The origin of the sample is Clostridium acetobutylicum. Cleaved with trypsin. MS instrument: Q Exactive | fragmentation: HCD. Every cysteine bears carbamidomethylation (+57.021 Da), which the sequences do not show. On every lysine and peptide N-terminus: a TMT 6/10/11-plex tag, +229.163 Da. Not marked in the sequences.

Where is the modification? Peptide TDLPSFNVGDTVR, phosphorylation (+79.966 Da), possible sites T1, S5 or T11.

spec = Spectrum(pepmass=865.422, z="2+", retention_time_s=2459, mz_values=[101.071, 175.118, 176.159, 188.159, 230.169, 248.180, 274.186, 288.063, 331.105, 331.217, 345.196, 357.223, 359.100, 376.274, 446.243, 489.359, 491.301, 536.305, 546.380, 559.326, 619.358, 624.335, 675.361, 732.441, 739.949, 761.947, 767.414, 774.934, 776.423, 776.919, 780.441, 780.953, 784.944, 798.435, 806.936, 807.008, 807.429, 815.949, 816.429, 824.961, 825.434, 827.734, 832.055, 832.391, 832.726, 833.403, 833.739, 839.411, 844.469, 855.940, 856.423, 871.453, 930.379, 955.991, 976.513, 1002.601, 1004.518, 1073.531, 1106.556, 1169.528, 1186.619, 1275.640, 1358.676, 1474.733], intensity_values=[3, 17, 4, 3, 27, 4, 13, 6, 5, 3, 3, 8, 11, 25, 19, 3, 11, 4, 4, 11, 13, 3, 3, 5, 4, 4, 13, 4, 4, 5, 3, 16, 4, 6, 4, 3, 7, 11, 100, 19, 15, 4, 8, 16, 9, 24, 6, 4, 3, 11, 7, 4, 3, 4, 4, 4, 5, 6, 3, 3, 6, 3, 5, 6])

The ion evidence from b7 at 1004.518 and b10 at 1275.640 matches a modified T11 and not a modification on S5. Localization to T11 is in line with b2 at 446.243, b3 at 559.326 and b7 at 1004.518; localization to T1 is not. The modification is located at T11, i.e. TDLPSFNVGDT(ph)VR.

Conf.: 0.99
Fragment annotation:
- y1 +R, 175.118
- y2 +V, 274.186
- b1 +T, 331.217
- b2 +D, 446.243
- b3 +L, 559.326
- b7, 1004.518
- b10 +VGD, 1275.640
- y3-H3PO4, 357.223
- y10-H3PO4, 1073.531
- y11-H3PO4, 1186.619
- b11-H3PO4, 1358.676
- parent-H3PO4++, 816.429
- whole tag, 230.169